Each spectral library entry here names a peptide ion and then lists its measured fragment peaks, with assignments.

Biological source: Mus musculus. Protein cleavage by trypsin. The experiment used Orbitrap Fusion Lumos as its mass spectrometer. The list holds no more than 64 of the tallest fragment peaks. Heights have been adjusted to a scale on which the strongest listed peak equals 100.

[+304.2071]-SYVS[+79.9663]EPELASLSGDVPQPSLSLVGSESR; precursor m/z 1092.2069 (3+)
m/z:115.086, ab:5
m/z:138.055, ab:3
m/z:173.128, ab:5, ion:int. SL-CO
m/z:175.119, ab:3, ion:y1
m/z:185.092, ab:2, ion:int. PS
m/z:198.123, ab:5, ion:int. PQ-CO
m/z:199.108, ab:3, ion:int. EP-CO
m/z:201.123, ab:5, ion:int. SL
m/z:226.118, ab:18, ion:int. PQ
m/z:227.102, ab:13, ion:int. EP
m/z:230.170, ab:3
m/z:254.150, ab:3
m/z:260.087, ab:5, ion:int. SGD
m/z:262.151, ab:10, ion:y2
m/z:305.214, ab:3, ion:cleaved tag
m/z:340.186, ab:7, ion:int. PEL
m/z:367.198, ab:2
m/z:373.170, ab:3, ion:int. LSGD
m/z:385.208, ab:3, ion:int. PSLS
m/z:392.246, ab:7, ion:b1
m/z:442.193, ab:3
m/z:447.289, ab:4
m/z:451.320, ab:5
m/z:478.226, ab:4, ion:y4
m/z:480.245, ab:2
m/z:498.291, ab:3, ion:int. PSLSL
m/z:525.775, ab:4
m/z:527.315, ab:3, ion:a2
m/z:535.247, ab:17, ion:y5
m/z:555.310, ab:12, ion:b2
m/z:587.309, ab:3
m/z:615.378, ab:3
m/z:631.834, ab:3
m/z:634.315, ab:8, ion:y6
m/z:654.378, ab:15, ion:b3
m/z:671.405, ab:3
m/z:686.416, ab:5
m/z:723.400, ab:11, ion:b4-H3PO4
m/z:747.399, ab:5, ion:y7
m/z:824.447, ab:13
m/z:834.431, ab:13, ion:y8
m/z:852.442, ab:76, ion:b5-H3PO4
m/z:947.515, ab:6, ion:y9
m/z:949.495, ab:10, ion:b6-H3PO4
m/z:950.418, ab:5, ion:b5
m/z:1034.546, ab:6, ion:y10
m/z:1050.541, ab:3
m/z:1060.528, ab:8
m/z:1078.537, ab:66, ion:b7-H3PO4
m/z:1113.582, ab:7, ion:y11-H2O
m/z:1131.599, ab:67, ion:y11
m/z:1163.625, ab:3
m/z:1176.514, ab:7, ion:b7
m/z:1191.621, ab:25, ion:b8-H3PO4
m/z:1242.630, ab:3, ion:y12-NH3
m/z:1259.657, ab:4, ion:y12
m/z:1262.657, ab:10, ion:b9-H3PO4
m/z:1331.679, ab:9
m/z:1338.699, ab:5, ion:y13-H2O
m/z:1356.710, ab:100, ion:y13
m/z:1455.777, ab:9, ion:y14
m/z:1627.827, ab:7, ion:y16
m/z:1714.860, ab:8, ion:y17
m/z:1721.850, ab:5, ion:b14-H3PO4
How sure: 99%

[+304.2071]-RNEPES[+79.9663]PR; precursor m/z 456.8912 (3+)
m/z:110.071, ab:37
m/z:112.087, ab:22, ion:imm(R-NH3)
m/z:115.086, ab:12
m/z:139.086, ab:14
m/z:157.108, ab:9, ion:y1-H2O
m/z:158.092, ab:15, ion:y1-NH3
m/z:167.081, ab:13
m/z:175.119, ab:75, ion:y1
m/z:181.580, ab:15
m/z:186.123, ab:15
m/z:210.087, ab:26
m/z:230.170, ab:21
m/z:250.118, ab:11
m/z:255.145, ab:18, ion:y2-NH3
m/z:272.172, ab:100, ion:y2
m/z:279.145, ab:31
m/z:303.201, ab:18
m/z:305.214, ab:42, ion:cleaved tag
m/z:312.911, ab:11
m/z:314.690, ab:13
m/z:315.192, ab:29
m/z:323.225, ab:12
m/z:337.712, ab:16
m/z:338.706, ab:19
m/z:348.257, ab:13
m/z:352.704, ab:26, ion:b3^2
m/z:366.223, ab:12
m/z:379.230, ab:19
m/z:388.288, ab:25
m/z:403.812, ab:21
m/z:407.738, ab:22
m/z:418.555, ab:12
m/z:430.236, ab:32
m/z:448.306, ab:19
m/z:451.320, ab:70
m/z:451.755, ab:21
m/z:465.751, ab:15, ion:b5^2
m/z:479.326, ab:12
m/z:500.263, ab:24, ion:b6-H3PO4^2
m/z:508.341, ab:67
m/z:548.372, ab:19
m/z:558.331, ab:12, ion:b2-NH3
m/z:585.298, ab:10
m/z:605.394, ab:24
m/z:658.346, ab:9
m/z:687.373, ab:10, ion:b3-NH3
m/z:739.483, ab:23
m/z:752.496, ab:17
m/z:753.498, ab:32
m/z:755.504, ab:21
m/z:756.509, ab:25
m/z:757.511, ab:47
m/z:810.371, ab:12, ion:y7-H3PO4
m/z:843.396, ab:13
m/z:1017.532, ab:20
m/z:1097.536, ab:16
m/z:1114.562, ab:95
m/z:1129.677, ab:26
m/z:1133.571, ab:55
m/z:1147.686, ab:11
m/z:1154.670, ab:31
m/z:1171.695, ab:61
m/z:1189.708, ab:27
m/z:1270.681, ab:73
How sure: 99%

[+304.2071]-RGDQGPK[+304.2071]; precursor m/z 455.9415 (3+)
m/z:110.071, ab:7
m/z:115.086, ab:2
m/z:175.119, ab:9
m/z:230.170, ab:8
m/z:231.161, ab:3, ion:b1^2
m/z:274.690, ab:5, ion:y2^2
m/z:281.193, ab:6
m/z:305.214, ab:17, ion:cleaved tag
m/z:306.195, ab:3
m/z:306.697, ab:9
m/z:317.185, ab:23, ion:b3^2
m/z:374.853, ab:10
m/z:375.227, ab:4
m/z:388.288, ab:8
m/z:392.864, ab:6
m/z:397.737, ab:3
m/z:404.282, ab:4
m/z:406.733, ab:5
m/z:409.725, ab:3, ion:b5^2
m/z:444.289, ab:4
m/z:451.320, ab:15, ion:y1
m/z:458.252, ab:3, ion:b6^2
m/z:467.256, ab:8
m/z:477.243, ab:3
m/z:478.244, ab:7
m/z:501.311, ab:2, ion:b2-NH3
m/z:531.305, ab:3
m/z:548.372, ab:11, ion:y2
m/z:560.308, ab:3
m/z:568.827, ab:7
m/z:602.881, ab:3
m/z:616.337, ab:9, ion:b3-NH3
m/z:633.363, ab:11, ion:b3
m/z:716.425, ab:3, ion:y4-NH3
m/z:733.451, ab:3, ion:y4
m/z:778.388, ab:4
m/z:801.417, ab:3, ion:b5-NH3
m/z:818.443, ab:3, ion:b5
m/z:933.506, ab:3
m/z:963.501, ab:3
m/z:980.521, ab:3
m/z:981.525, ab:4
m/z:1028.514, ab:6
m/z:1034.531, ab:6
m/z:1038.547, ab:12
m/z:1045.543, ab:12
m/z:1047.538, ab:14
m/z:1049.556, ab:10
m/z:1051.558, ab:20
m/z:1053.565, ab:20
m/z:1055.573, ab:32
m/z:1057.571, ab:16
m/z:1079.552, ab:5
m/z:1081.558, ab:6
m/z:1083.565, ab:13
m/z:1187.651, ab:4
m/z:1191.663, ab:7
m/z:1191.741, ab:11
m/z:1193.665, ab:5
m/z:1208.769, ab:21
m/z:1209.687, ab:100
m/z:1235.676, ab:3
m/z:1364.805, ab:19
m/z:1364.887, ab:6
How sure: 95%

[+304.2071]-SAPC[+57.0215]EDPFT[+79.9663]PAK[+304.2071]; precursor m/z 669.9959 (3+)
m/z:115.086, ab:10
m/z:120.080, ab:8, ion:imm(F)
m/z:136.075, ab:11
m/z:167.081, ab:9
m/z:175.119, ab:6
m/z:217.133, ab:9
m/z:226.118, ab:27
m/z:230.170, ab:16
m/z:305.214, ab:25, ion:cleaved tag
m/z:310.208, ab:18, ion:y3^2
m/z:321.131, ab:14
m/z:328.165, ab:26
m/z:351.727, ab:24, ion:y4-H3PO4^2
m/z:355.161, ab:20
m/z:360.029, ab:8
m/z:361.024, ab:17
m/z:388.287, ab:16
m/z:392.246, ab:19, ion:b1
m/z:425.261, ab:11, ion:y5-H3PO4^2
m/z:428.746, ab:12
m/z:429.247, ab:23
m/z:435.288, ab:7, ion:a2
m/z:443.245, ab:8
m/z:451.319, ab:100, ion:y1
m/z:463.283, ab:47, ion:b2
m/z:473.788, ab:9, ion:y6-H3PO4^2
m/z:502.160, ab:12, ion:int. PC[+57.0215]ED
m/z:522.357, ab:29, ion:y2
m/z:532.342, ab:10, ion:a3
m/z:562.352, ab:25
m/z:576.366, ab:8
m/z:579.378, ab:40
m/z:601.372, ab:38
m/z:604.362, ab:9
m/z:619.409, ab:59, ion:y3
m/z:620.827, ab:14
m/z:692.462, ab:18
m/z:702.446, ab:16, ion:y4-H3PO4
m/z:720.366, ab:8, ion:b4
m/z:788.430, ab:6
m/z:849.407, ab:9, ion:b5
m/z:964.435, ab:69, ion:b6
m/z:998.559, ab:12
m/z:1014.526, ab:8
m/z:1112.502, ab:7
m/z:1130.557, ab:18
m/z:1212.589, ab:14
m/z:1227.531, ab:25
m/z:1230.604, ab:21
m/z:1302.678, ab:7
m/z:1311.571, ab:54
m/z:1312.662, ab:10
m/z:1329.583, ab:15
m/z:1330.674, ab:15
m/z:1381.641, ab:8
m/z:1384.626, ab:6
m/z:1400.658, ab:12
m/z:1410.639, ab:30
m/z:1428.650, ab:18
m/z:1443.759, ab:10
m/z:1512.777, ab:17
m/z:1530.792, ab:10
m/z:1541.733, ab:12
m/z:1610.756, ab:17
How sure: 99%